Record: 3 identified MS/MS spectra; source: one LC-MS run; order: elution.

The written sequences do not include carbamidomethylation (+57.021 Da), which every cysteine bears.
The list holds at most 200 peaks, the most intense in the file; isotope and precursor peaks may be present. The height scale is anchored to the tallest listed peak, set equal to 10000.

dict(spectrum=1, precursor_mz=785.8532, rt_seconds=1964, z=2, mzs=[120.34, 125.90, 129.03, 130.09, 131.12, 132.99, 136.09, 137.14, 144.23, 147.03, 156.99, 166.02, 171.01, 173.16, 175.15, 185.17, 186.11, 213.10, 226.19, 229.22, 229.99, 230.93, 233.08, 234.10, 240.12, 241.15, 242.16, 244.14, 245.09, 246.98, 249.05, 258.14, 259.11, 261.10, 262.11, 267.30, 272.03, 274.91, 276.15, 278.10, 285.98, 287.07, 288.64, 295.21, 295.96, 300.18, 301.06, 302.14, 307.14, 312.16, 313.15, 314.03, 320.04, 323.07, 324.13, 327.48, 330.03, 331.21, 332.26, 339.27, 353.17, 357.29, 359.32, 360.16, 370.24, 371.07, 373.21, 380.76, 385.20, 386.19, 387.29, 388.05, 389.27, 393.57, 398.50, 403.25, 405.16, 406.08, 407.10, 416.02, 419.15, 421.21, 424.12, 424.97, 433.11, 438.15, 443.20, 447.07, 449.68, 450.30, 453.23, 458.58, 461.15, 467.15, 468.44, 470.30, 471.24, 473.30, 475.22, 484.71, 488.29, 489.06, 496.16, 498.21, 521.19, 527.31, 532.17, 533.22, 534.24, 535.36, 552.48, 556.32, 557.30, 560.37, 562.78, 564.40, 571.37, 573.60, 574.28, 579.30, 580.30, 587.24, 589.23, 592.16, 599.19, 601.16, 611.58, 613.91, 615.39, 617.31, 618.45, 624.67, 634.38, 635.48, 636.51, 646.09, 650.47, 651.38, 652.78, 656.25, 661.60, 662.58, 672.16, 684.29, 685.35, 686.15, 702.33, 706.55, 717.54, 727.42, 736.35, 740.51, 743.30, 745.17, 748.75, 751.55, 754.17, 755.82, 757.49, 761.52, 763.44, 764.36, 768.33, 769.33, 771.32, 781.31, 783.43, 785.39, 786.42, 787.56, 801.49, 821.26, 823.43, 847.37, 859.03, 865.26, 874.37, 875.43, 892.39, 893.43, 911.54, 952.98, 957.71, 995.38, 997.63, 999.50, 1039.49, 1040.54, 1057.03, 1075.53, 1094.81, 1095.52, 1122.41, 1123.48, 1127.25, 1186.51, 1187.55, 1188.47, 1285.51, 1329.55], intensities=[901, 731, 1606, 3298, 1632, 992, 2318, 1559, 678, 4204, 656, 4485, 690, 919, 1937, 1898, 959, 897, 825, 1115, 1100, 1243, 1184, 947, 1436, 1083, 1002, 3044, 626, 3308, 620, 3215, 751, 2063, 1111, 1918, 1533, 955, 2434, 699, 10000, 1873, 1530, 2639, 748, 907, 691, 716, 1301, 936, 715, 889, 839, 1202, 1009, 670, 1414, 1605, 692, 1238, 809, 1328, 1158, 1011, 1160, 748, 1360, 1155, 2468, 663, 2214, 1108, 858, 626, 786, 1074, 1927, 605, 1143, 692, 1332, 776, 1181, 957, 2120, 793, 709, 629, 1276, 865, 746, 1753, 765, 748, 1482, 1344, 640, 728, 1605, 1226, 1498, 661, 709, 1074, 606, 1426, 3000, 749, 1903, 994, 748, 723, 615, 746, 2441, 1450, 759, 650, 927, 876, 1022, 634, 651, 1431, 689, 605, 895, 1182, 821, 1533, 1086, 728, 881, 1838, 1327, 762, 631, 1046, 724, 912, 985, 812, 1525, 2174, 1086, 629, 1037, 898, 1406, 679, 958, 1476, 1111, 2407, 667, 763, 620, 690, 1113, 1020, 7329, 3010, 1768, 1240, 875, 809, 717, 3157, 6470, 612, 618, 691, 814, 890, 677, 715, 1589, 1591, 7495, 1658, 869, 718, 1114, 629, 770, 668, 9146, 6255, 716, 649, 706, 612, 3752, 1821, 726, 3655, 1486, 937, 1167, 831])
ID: GDIVM(ox)FEGATEEEK - confident, 99%
Monoisotopic mass: 1569.6869 Da
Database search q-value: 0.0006
Fragment matches: 130.09 y1-NH3, 147.03 y1, 173.16 b2, 258.14 a3, 276.15 y2, 285.98 b3, 385.20 b4, 386.19 b4 13C, 405.16 y3, 406.08 y3 13C, 532.17 b5, 533.22 b5 13C, 534.24 y4, 617.31 y5-H2O, 757.49 y13^2, 763.44 y7, 764.36 y7 13C, 847.37 b8-H2O, 874.37 y8-H2O, 892.39 y8, 893.43 y8 13C, 1039.49 y9, 1040.54 y9 13C, 1186.51 y10, 1187.55 y10 13C, 1285.51 y11

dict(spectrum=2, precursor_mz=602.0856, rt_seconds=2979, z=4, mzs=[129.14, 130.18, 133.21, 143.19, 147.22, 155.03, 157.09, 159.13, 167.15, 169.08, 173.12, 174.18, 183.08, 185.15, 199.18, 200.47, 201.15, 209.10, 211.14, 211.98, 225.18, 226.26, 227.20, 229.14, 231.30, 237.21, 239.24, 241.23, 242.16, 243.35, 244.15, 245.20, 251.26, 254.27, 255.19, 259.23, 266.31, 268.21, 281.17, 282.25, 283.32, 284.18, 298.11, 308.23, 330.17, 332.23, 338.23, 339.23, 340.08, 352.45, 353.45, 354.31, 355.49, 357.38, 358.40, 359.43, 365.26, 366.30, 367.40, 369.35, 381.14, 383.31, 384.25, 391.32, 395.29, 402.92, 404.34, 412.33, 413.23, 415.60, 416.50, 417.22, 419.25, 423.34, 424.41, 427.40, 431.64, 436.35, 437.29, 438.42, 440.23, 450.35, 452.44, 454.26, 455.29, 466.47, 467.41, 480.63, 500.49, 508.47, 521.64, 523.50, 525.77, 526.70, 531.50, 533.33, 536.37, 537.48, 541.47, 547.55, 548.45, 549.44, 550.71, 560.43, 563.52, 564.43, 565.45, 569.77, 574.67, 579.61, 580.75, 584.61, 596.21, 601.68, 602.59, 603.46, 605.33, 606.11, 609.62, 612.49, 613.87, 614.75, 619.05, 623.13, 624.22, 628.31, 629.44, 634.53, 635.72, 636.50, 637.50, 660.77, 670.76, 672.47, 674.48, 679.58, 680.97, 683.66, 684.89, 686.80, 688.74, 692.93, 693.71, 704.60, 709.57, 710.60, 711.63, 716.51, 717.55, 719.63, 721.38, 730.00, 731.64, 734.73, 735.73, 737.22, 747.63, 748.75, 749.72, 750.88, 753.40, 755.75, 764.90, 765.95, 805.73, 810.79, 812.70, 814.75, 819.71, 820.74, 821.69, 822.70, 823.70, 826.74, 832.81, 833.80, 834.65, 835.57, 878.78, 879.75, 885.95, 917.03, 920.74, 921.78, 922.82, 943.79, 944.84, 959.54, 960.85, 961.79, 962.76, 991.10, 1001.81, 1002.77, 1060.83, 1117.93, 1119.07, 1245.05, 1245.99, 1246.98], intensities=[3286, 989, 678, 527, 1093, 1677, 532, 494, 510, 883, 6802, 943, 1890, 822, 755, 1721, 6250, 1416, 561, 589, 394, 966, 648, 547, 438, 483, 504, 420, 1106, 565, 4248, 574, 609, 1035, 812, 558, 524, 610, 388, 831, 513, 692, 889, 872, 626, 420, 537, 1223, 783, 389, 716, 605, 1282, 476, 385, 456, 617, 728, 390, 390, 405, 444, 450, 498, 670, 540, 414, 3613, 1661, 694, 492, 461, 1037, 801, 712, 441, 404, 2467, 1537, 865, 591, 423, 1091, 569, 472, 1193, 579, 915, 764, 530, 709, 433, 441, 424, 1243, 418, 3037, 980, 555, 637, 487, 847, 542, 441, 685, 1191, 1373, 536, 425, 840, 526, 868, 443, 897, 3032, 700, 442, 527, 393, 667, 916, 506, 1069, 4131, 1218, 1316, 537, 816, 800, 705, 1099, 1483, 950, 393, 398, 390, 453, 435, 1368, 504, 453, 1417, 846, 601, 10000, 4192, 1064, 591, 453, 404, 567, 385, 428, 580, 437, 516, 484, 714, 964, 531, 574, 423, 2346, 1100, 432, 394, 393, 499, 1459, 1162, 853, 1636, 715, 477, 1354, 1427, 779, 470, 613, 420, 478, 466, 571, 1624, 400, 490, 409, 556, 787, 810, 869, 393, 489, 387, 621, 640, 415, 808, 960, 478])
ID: AEEPPIKLPSVPSTHLPAEPAPK - confident, 99%
Monoisotopic mass: 2404.3002 Da
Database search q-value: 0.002
Fragment matches: 129.14 y1-H2O, 147.22 y1, 173.12 a2, 183.08 b2-H2O, 201.15 b2, 226.26 y2-H2O, 244.15 y2, 330.17 b3, 355.49 y7^2, 412.33 y4, 612.49 y6, 623.13 y12^2, 628.31 y18^3, 637.50 b6, 660.77 y19^3, 709.57 y7, 710.60 y7 13C, 764.90 y15^2, 822.70 y8, 823.70 y8 13C, 959.54 y9

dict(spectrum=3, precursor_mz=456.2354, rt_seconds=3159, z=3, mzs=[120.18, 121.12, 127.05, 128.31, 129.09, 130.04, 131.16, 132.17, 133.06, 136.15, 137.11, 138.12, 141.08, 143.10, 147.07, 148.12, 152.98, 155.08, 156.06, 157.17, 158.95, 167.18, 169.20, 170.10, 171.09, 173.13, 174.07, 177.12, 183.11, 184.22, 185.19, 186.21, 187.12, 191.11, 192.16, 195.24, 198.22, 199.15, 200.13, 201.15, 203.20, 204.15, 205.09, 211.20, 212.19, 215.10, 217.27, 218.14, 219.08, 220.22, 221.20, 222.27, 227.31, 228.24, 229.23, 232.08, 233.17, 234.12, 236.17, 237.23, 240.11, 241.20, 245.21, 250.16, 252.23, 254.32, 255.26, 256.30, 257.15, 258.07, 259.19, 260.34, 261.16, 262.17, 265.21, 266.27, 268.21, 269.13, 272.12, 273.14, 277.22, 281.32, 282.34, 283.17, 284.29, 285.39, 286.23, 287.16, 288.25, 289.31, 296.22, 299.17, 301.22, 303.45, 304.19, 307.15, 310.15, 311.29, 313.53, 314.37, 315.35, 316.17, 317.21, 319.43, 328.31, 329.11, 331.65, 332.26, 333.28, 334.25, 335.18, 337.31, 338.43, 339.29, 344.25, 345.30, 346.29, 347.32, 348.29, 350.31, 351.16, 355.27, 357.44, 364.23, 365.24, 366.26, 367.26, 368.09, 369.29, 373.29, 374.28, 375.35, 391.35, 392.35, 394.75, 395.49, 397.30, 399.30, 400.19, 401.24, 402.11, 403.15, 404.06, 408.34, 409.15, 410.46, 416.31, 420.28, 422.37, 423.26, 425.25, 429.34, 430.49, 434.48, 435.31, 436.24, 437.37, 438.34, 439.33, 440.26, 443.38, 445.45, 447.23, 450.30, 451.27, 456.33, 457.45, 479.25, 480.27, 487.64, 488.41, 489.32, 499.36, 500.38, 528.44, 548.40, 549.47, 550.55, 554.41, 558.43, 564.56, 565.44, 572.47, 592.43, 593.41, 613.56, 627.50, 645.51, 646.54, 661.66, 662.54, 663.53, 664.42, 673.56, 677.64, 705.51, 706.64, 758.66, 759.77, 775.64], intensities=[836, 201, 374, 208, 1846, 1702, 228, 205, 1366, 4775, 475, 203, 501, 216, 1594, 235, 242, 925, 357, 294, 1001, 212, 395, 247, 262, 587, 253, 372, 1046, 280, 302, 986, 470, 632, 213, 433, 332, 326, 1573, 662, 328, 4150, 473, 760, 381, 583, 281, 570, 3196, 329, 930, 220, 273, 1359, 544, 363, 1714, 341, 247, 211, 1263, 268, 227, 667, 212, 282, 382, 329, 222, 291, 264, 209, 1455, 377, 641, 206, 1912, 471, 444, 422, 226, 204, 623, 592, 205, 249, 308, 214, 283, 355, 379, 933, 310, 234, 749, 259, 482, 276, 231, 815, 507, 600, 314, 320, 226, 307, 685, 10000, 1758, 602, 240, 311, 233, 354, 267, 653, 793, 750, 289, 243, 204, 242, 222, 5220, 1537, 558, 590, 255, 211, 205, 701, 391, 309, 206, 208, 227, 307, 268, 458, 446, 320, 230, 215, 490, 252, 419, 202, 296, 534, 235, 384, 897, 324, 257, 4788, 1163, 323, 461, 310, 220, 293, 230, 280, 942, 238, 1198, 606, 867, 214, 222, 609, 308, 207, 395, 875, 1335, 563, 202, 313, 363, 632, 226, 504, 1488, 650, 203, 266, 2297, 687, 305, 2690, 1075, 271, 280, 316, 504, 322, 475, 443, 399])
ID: M(ox)AIPYLNLACGK - confident, 99%
Monoisotopic mass: 1365.6785 Da
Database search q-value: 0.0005
Fragment matches: 120.18 a1, 136.15 immonium Y, 147.07 y1, 186.21 y2-H2O, 204.15 y2, 219.08 b2, 332.26 b3, 364.23 y3, 365.24 y3 13C, 429.34 b4, 430.49 b4 13C, 435.31 y4, 436.24 y4 13C, 548.40 y5, 549.47 y5 13C, 592.43 b5, 593.41 b5 13C, 662.54 y6, 663.53 y6 13C

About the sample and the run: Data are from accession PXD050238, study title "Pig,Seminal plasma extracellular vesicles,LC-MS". organism=Sus scrofa domesticus. The peptides come from proteins digested with trypsin. Acquired on Orbitrap Fusion with HCD. The fragment scans are low resolution (about ±0.5 m/z).